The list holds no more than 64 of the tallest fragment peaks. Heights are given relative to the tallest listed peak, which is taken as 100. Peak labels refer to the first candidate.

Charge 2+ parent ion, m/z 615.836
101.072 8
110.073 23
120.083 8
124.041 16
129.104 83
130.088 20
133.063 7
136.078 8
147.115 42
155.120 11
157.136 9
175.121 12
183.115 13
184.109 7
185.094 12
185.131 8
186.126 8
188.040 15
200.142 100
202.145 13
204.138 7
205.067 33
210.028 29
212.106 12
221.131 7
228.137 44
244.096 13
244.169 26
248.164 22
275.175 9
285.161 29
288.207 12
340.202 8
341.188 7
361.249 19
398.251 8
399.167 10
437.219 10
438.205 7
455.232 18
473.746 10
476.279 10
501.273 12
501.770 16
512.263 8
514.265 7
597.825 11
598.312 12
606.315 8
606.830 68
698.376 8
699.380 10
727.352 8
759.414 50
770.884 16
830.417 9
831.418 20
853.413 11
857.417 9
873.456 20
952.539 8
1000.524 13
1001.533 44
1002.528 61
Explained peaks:
147.115: y1 +K
248.164: y2 +T
361.249: y3 +L
476.279: y4 +D
759.414: y6 +PW
873.456: y7 +N
285.161: b5²⁺
129.104: y1-H2O
130.088: y1-NH3
212.106: b2-H2O
340.202: b3-H2O
341.188: b3-NH3
455.232: b4-NH3
101.072: a1
606.830: precursor-H2O²⁺
Call: QTKNPWDLTK
Estimated probability: 99%
Formula: C55H87N15O17; Theoretical neutral mass: 1229.6404 Da; Explained intensity: 35%; Backbone bonds with an ion: 7 of 9; Observed mass: 1229.657 Da; Stretches of unproven order: Q1-K3

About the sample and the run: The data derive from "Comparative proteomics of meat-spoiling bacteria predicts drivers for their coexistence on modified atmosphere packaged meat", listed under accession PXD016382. Peptides were produced with trypsin as the protease. MS instrument: Q Exactive HF-X | fragmentation: HCD.